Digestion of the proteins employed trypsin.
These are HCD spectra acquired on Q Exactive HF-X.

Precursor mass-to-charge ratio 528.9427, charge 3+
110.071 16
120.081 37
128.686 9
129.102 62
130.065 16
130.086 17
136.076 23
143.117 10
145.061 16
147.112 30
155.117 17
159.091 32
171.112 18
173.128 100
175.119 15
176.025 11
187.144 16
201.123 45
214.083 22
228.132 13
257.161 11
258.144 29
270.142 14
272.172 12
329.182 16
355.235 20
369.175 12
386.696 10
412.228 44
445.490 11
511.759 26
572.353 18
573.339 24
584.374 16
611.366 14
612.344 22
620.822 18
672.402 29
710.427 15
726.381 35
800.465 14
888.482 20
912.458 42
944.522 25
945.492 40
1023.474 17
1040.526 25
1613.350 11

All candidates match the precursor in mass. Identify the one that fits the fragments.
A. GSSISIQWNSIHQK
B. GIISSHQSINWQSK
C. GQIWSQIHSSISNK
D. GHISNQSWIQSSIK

Pick A, GSSISIQWNSIHQK. b and y ions with a match: 8 for A, 2 for B, 2 for C and 1 for D.

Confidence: almost certain
Annotation:
| m/z | ion |
|---|---|
| 129.10 | y1-H2O |
| 412.23 | y3 |
| 912.46 | y7 |
| 726.38 | y6 |
| 159.09 | W immonium |
| 147.11 | y1 |
| 258.14 | y2-NH3 |
| 511.76 | y8-H2O^2 |
| 1040.53 | y8 |
| 612.34 | y5 |
| 214.08 | b3-H2O |
| 620.82 | y10^2 |
| 130.09 | y1-NH3 |
| 145.06 | b2 |
| 110.07 | H immonium |
| 329.18 | internal-SIQ |
| 257.16 | y2-H2O |